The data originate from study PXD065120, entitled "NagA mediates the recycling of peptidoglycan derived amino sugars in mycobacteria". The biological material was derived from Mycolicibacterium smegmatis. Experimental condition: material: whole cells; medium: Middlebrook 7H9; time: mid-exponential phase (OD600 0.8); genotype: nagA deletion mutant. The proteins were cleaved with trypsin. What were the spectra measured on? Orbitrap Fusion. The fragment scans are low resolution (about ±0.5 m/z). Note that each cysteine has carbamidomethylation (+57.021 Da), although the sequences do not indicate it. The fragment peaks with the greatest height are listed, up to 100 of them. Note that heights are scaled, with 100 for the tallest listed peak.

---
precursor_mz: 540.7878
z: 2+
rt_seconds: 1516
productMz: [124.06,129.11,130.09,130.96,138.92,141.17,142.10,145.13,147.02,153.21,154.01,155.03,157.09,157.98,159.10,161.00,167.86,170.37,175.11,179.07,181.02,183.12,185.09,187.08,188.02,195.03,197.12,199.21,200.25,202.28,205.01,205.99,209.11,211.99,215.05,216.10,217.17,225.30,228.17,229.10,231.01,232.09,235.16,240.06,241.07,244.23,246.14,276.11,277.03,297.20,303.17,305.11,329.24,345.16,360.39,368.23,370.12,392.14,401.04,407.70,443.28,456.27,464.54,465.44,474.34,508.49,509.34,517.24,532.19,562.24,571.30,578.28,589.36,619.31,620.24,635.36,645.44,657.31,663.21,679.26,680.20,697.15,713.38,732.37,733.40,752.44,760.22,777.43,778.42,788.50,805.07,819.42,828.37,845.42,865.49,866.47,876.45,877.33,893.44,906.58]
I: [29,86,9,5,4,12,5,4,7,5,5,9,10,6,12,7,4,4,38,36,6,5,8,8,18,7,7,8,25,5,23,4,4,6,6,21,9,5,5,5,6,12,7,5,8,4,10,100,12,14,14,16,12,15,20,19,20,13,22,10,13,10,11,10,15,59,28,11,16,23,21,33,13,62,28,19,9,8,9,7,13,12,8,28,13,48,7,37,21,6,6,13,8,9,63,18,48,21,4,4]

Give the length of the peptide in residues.
The peptide is 9 residues long.

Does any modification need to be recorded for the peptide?
No, none.

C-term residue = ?
Arginine, written R.

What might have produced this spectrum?
SKLYDEAVR
Probability: 0.98
Alternative assignments: none close

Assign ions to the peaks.
y1 (175.11) | y3 (345.16) | y5 (589.36) | y6 (752.44) | y7 (865.49) | b2 (216.10) | b3 (329.24) | b8 (906.58) | y1-H2O (157.09) | y5-H2O (571.30) | b2-NH3 (199.21) | a2 (188.02) | y4 or b4-H2O (474.34) | y7 isotope (866.47)

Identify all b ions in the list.
b2, b3 and b8.